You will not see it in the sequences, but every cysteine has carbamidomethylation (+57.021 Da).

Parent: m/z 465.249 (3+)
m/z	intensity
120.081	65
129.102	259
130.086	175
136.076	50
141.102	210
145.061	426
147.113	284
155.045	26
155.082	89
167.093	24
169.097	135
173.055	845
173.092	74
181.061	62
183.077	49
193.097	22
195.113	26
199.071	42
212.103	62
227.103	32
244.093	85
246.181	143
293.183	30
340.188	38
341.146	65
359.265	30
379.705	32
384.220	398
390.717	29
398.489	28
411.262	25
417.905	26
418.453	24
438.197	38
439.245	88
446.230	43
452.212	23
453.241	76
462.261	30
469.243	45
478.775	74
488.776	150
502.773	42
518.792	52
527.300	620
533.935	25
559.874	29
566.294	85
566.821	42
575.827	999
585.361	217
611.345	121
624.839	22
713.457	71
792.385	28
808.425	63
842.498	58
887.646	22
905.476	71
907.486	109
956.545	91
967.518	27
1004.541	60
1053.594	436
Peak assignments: 129.102 -> y1-H2O | 130.086 -> y1-NH3 | 141.102 -> int(AP-CO) | 145.061 -> a1 | 147.113 -> y1 | 169.097 -> int(AP) | 173.055 -> b1 | 195.113 -> int(PP) | 212.103 -> int(PN) | 227.103 -> int(PE) | 244.093 -> b2 | 246.181 -> y2 | 293.183 -> y5++ | 340.188 -> int(PEI) | 341.146 -> b3 | 359.265 -> y3 | 384.220 -> y10+++ | 438.197 -> b4 | 469.243 -> int(PNEK) | 478.775 -> y8++ | 518.792 -> y9-NH3++ | 527.300 -> y9++ | 566.294 -> int(PPNEK) | 566.821 -> y10-H2O++ | 575.827 -> y10++ | 585.361 -> y5 | 611.345 -> y11++ | 713.457 -> y6 | 842.498 -> y7 | 956.545 -> y8 | 1053.594 -> y9
Peptide candidates: {"(+43.01)-EAPPNEKPEIVK": "fairly high"}
Modified residues: carbamylation on the N-terminus
Monoisotopic mass: 1392.7249 Da
Matched intensity: 80%
Cleavages seen: 10 of 11
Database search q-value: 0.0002
Protein: 40S ribosomal protein S15 (LOC113503424, A0A7E5WKH2)
Protein positions: 68-79
Observed mass: 1392.725 Da

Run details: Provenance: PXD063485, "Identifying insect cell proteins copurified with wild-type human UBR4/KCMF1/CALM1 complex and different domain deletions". Taxon: Trichoplusia ni. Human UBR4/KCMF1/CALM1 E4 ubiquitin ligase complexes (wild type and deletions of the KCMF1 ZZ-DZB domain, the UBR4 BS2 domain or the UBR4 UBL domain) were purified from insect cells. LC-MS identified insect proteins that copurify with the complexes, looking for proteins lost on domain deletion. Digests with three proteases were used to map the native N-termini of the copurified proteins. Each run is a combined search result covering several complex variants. Proteins were subjected to digestion with trypsin. Instrument = Orbitrap Exploris 480; fragmentation = HCD.